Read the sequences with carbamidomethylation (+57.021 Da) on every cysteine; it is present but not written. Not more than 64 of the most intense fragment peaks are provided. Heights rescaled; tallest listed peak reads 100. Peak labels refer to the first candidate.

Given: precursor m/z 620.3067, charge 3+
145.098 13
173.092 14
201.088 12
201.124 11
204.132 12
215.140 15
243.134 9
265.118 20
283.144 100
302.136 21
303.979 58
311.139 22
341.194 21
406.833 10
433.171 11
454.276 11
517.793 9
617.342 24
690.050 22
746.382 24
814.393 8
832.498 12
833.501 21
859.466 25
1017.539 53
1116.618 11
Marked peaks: 204.132 (y2 +GK) | 341.194 (y3 +H) | 454.276 (y4 +L) | 617.342 (y5 +Y) | 746.382 (y6 +E) | 859.466 (y7 +L) | 1017.539 (y9 +SA) | 1116.618 (y10 +V) | 311.139 (b2 +FY) | 283.144 (a2) | 145.098 (internal TA-CO) | 173.092 (internal TA) | 201.088 (internal AE) | 215.140 (internal LE-CO) | 243.134 (internal LE) | 265.118 (internal YT) | 302.136 (internal TAE)
Match: FYTAEMVSALEYLHGK, confident
Chemical formula: C86H127N19O25S; Calculated monoisotopic mass: 1857.8971 Da; Precursor error: +0.6 ppm; Intensity explained: 71%; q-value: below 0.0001; From protein: 3-phosphoinositide-dependent protein kinase 1 (PDPK1, A0AAA9S663); Protein positions: 185-200; Species: Bos taurus; Neutral mass: 1857.898 Da

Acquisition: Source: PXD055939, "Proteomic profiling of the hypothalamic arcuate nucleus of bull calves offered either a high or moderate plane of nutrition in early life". The biological source of the sample is Bos taurus. Recorded for this sample: material: hypothalamic arcuate nucleus. Proteolytic enzyme: trypsin. Peptides were fragmented with HCD and the spectra were recorded on Q Exactive HF.